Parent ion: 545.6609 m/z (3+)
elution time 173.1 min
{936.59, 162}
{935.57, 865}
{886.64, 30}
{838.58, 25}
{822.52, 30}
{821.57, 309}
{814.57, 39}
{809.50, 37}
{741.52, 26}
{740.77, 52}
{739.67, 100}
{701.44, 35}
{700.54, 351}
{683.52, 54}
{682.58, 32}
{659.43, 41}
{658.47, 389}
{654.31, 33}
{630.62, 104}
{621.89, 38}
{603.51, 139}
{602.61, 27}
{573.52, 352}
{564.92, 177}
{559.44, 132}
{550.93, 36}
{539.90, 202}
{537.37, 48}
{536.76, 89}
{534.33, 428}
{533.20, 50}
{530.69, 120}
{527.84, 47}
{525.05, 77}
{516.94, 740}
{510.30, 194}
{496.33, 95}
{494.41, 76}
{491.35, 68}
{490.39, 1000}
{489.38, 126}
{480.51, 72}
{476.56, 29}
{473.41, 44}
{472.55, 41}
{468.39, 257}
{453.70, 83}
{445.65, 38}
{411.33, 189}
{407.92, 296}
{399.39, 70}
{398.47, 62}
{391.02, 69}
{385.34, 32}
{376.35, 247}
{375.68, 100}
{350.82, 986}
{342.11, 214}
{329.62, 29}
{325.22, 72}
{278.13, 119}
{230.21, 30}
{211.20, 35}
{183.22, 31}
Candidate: [TMT6plex]-PAFLYNPLNK[TMT6plex]
Probability: 99%
Formula: C73[13C]8H125N15[15N]2O18 | Monoisotopic mass: 1633.9598 Da | Intensity explained: 70% | Bonds covered: 7 of 9 | From protein: UPF0690 protein C1orf52 (C1orf52, Q8N6N3) | Residues: 69-78 | Species: Homo sapiens | Neutral mass: 1633.961 Da | Order not fixed by the main ion series: P1-A2, F3-L4
Peaks accounted for: y2 at 490.39, y4 2+ at 350.82, b6 at 935.57, b7 2+ at 516.94, b4 at 658.47, b8 2+ at 573.52, y4 at 700.54, b5 at 821.57, y5 2+ at 407.92, b6 2+ at 468.39, y1 at 376.35, prec-H2O 3+ at 539.90, b5 2+ at 411.33, b6 iso1 at 936.59, y3 at 603.51, y6 2+ at 489.38, b9 2+ at 630.62, y2 iso1 at 491.35, b2 at 398.47, y4-NH3 at 683.52, b4 iso1 at 659.43, y5 at 814.57, y4 iso1 at 701.44, y4-H2O at 682.58, b5 iso1 at 822.52

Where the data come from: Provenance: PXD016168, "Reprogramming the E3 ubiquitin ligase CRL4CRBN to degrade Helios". Species of origin: Homo sapiens. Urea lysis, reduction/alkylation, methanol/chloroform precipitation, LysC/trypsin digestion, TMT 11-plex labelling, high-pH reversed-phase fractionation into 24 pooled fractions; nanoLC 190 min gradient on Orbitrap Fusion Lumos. The sample: run type: fraction series; strain: Jurkat; material: cells; health: T-cell acute lymphoblastic leukemia cell line; time: 4 hours; tmt channels: vehicle (DMSO) x3, ALV1 1 µM, ALV2 1 µM; fraction: 18. The digest was prepared with trypsin. Which instrument and fragmentation? Orbitrap Fusion Lumos and CID. Expect fragment mass errors of up to 0.5 m/z.